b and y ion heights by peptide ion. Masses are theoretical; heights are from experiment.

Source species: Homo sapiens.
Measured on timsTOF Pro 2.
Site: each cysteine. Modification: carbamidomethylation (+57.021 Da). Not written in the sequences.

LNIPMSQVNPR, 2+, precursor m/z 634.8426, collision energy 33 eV
228.1343	235 <b2>
272.1717	42 <y2>
341.2183	58 <b3>
386.2146	71 <y3>
438.2711	32 <b4>
485.2831	54 <y4>
569.3116	62 <b5>
613.3416	65 <y5>
656.3436	30 <b6>
700.3737	255 <y6>
784.4022	17 <b7>
831.4141	159 <y7>
883.4706	27 <b8>
928.4669	999 <y8>
997.5135	35 <b9>
1041.5510	66 <y9>
1155.5939	35 <y10>

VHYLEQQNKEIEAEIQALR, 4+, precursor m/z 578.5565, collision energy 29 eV
244.1530	162 <y4++>
288.2030	99 <y2>
359.2401	211 <y3>
400.1979	76 <b3>
487.2987	999 <y4>
513.2820	246 <b4>
600.3828	179 <y5>
635.3148	291 <b10++>
642.3246	164 <b5>
691.8568	194 <b11++>
707.3884	123 <y12++>
729.4254	158 <y6>
756.3781	134 <b12++>
770.3832	136 <b6>
791.8967	311 <b13++>
800.4625	181 <y7>
856.4179	244 <b14++>
898.4418	56 <b7>
912.9600	97 <b15++>
929.5051	93 <y8>
1012.4847	125 <b8>
1012.5078	82 <b17++>
1042.5891	153 <y9>
1140.5796	26 <b9>

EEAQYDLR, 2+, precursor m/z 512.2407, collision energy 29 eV
259.0925	611 <b2>
288.2030	611 <y2>
403.2299	553 <y3>
566.2933	999 <y4>
694.3519	669 <y5>
765.3890	979 <y6>
894.4316	262 <y7>

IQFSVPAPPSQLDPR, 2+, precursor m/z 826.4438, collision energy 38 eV
242.1499	465 <b2>
272.1717	297 <y2>
387.1987	311 <y3>
389.2183	339 <b3>
476.2504	330 <b4>
575.3188	274 <b5>
628.3413	279 <y5>
743.4086	400 <b7>
909.4789	692 <y8>
937.5142	46 <b9>
980.5160	149 <y9>
1077.5687	999 <y10>
1176.6372	260 <y11>
1263.6692	65 <y12>
1265.6888	232 <b12>
1380.7158	102 <b13>
1410.7375	51 <y13>

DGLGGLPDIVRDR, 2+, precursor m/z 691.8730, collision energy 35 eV
290.1459	495 <y2>
343.1612	601 <b4>
400.1827	999 <b5>
513.2667	609 <b6>
545.3154	406 <y4>
658.3995	89 <y5>
725.3464	414 <b8>
773.4265	422 <y6>
870.4792	439 <y7>
937.4989	179 <b10>
1040.5847	430 <y9>
1093.6000	366 <b11>
1097.6062	422 <y10>
1208.6270	333 <b12>

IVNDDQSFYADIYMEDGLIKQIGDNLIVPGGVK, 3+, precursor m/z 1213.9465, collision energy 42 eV
457.2769	715 <y5>
556.3453	123 <y6>
557.2566	925 <b5>
685.3151	728 <b6>
719.4248	999 <y14++>
772.3472	542 <b7>
919.4156	456 <b8>
983.0544	617 <y19++>
1068.6047	395 <y11>
1082.4789	567 <b9>
1130.1063	679 <y21++>
1361.2120	296 <y25++>
1542.7472	345 <b27++>

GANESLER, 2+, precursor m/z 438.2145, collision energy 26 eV
243.1088	49 <b3>
304.1616	162 <y2>
372.1514	42 <b4>
417.2456	273 <y3>
459.1834	47 <b5>
504.2776	999 <y4>
572.2675	41 <b6>
633.3203	598 <y5>
747.3632	727 <y6>
818.4003	29 <y7>

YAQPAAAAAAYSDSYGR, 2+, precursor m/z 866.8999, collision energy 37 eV
363.1663	999 <b3>
482.2358	515 <y4>
531.2562	484 <b5>
602.2933	530 <b6>
673.3304	192 <b7>
684.2947	77 <y6>
815.4046	461 <b9>
847.3581	85 <y7>
918.3952	77 <y8>
989.4323	169 <y9>
1060.4694	315 <y10>
1202.5437	85 <y12>

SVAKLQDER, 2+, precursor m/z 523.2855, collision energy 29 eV
258.1448	516 <b3>
304.1616	999 <y2>
499.3239	350 <b5>
547.2471	344 <y4>
660.3311	834 <y5>
742.4094	337 <b7>
788.4261	172 <y6>
859.4632	414 <y7>
871.4520	325 <b8>

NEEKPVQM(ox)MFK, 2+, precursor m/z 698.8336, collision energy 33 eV
244.0928	445 <b2>
501.2303	495 <b4>
572.2571	722 <y4>
697.3515	692 <b6>
700.3157	386 <y5>
896.4369	999 <y7>
1024.5319	465 <y8>
1153.5745	663 <y9>
1250.5544	465 <b10>